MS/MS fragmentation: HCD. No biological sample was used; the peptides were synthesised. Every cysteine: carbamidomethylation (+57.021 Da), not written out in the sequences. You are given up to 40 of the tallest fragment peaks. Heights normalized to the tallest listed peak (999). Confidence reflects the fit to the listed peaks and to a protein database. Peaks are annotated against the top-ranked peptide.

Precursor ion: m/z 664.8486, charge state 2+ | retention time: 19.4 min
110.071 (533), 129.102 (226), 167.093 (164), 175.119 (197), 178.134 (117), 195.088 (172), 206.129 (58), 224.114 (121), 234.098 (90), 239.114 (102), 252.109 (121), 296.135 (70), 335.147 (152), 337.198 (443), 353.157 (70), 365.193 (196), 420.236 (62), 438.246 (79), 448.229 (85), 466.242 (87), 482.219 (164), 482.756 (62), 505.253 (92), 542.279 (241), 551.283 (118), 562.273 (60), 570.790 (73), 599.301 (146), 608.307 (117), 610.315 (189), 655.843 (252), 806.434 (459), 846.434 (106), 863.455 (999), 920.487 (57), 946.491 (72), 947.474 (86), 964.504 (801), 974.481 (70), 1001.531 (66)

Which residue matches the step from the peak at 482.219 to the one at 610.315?
Measured gap 128.096 versus residue mass 128.095: a match to lysine (K).

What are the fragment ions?
175.119,y1
335.147,y2
482.219,y3
610.315,y4
806.434,y6
863.455,y7
964.504,y8
482.756,y8^2+
551.283,y9^2+
608.307,y11^2+
365.193,b4
466.242,b5
846.434,y7-NH3
946.491,y8-H2O
947.474,y8-NH3
542.279,y9-H2O^2+
570.790,y10-H2O^2+
599.301,y11-H2O^2+
448.229,b5-H2O
505.253,b6-H2O
337.198,a4
438.246,a5
655.843,precursor-H2O^2+
167.093,internal GH-CO
195.088,internal GH
239.114,internal HT
252.109,internal GGH
296.135,internal GHT
353.157,internal GGHT
110.071,H immonium

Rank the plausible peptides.
LGGHTGPVKFCR - near certain, 99%

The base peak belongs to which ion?
The peak at m/z 863.455 belongs to y7, i.e. the last 7 residues (GPVKFCR), charge 1+.

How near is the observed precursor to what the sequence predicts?
The calculated value is m/z 664.8482, and the resulting error is +0.5 ppm.

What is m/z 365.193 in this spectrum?
Peak m/z 365.193 -> b4: the first 4 residues (LGGH), charge 1+.

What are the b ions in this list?
b4 and b5.